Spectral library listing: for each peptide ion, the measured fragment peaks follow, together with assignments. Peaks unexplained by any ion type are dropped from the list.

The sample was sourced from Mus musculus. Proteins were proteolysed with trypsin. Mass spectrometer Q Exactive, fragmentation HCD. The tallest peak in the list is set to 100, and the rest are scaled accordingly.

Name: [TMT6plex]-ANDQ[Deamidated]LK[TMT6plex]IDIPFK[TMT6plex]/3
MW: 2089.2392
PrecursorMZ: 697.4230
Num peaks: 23
120.081 6 Imm-F
230.170 100 whole tag
273.213 9 a1+
301.208 11 b1+
376.276 40 y1+
415.251 6 b2+
523.345 12 y2+
530.278 44 b3+
565.335 19 b6++
620.398 71 y3+
621.876 6 b7++
659.320 15 b4+
679.391 65 b8++
699.458 4 int LK[TMT6plex]ID
716.473 4 y8++
733.482 28 y4+
735.933 5 b9++
772.410 6 b5+
780.991 4 y9++
848.509 6 y5+
961.598 4 y6+
1357.776 5 b8+
1358.781 5 b8+ M+1
Confidence in the match: 99%